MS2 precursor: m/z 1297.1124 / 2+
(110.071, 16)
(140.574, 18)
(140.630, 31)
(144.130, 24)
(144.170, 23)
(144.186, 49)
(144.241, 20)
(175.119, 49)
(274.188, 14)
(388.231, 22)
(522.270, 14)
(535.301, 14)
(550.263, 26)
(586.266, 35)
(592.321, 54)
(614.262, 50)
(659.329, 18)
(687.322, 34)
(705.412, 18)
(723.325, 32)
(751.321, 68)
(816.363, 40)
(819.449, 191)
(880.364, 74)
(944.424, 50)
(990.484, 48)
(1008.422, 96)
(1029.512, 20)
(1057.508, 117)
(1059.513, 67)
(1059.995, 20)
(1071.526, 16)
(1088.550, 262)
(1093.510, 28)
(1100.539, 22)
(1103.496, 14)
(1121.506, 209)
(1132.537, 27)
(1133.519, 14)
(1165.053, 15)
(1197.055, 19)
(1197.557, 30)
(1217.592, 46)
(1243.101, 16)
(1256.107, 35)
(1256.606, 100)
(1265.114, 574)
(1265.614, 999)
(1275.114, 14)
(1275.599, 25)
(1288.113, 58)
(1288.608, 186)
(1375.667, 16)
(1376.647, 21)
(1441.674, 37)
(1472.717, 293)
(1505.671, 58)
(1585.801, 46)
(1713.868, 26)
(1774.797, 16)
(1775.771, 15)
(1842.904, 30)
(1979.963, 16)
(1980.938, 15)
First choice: TVEM[+15.9949]HHEQLPSAEPGDNIGFNVR, probability 99%
Modifications: oxidation on M4 | Calculated monoisotopic mass: 2592.2027 Da | Precursor error: +2.9 ppm | Matched intensity: 84% | Backbone bonds with an ion: 17 of 22 | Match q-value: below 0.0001 | From protein: Elongation factor 1-alpha (tuf, Q6LXI1) | Location: 274-296 | Neutral mass: 2592.210 Da | Order not shown by the fragments: T1-V2, M4-H5, S11-A12, P14-D16
Peak identities: prec-64(2+) iso1 = 1265.614, prec-64(2+) = 1265.114, y14 = 1472.717, y10 = 1088.550, b9 = 1121.506, y7 = 819.449, b9-64 = 1057.508, b8 = 1008.422, b7 = 880.364, b6 = 751.321, prec-18(2+) = 1288.113, b13 = 1505.671, y5 = 592.321, b8-64 = 944.424, b5 = 614.262, y1 = 175.119, y18(2+) = 990.484, y11 = 1217.592, y15 = 1585.801, b7-64 = 816.363, b13-64 = 1441.674, a5 = 586.266, b6-64 = 687.322, a6 = 723.325, y21(2+) iso1 = 1197.557, y17 = 1842.904, a9 = 1093.510, y20(2+) = 1132.537, b5-64 = 550.263, y16 = 1713.868, y20-64(2+) = 1100.539, y3 = 388.231, y21(2+) = 1197.055, y6 = 705.412, y10-17 = 1071.526, y18 = 1979.963, y13 = 1375.667, immonium H = 110.071, y21-64(2+) = 1165.053, b20(2+) = 1103.496, y2 = 274.188, y4 = 535.301

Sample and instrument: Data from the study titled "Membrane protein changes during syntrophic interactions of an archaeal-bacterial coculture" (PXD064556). Species in the dataset: Nitratidesulfovibrio vulgaris str. Hildenborough and Methanococcus maripaludis S2. Sample details: treatment: monoculture; material: whole cells; medium: CCMA medium, anaerobic, 37 °C; time: stationary phase. Protease for the digest: trypsin. Which instrument and fragmentation? Orbitrap Exploris 480 and HCD.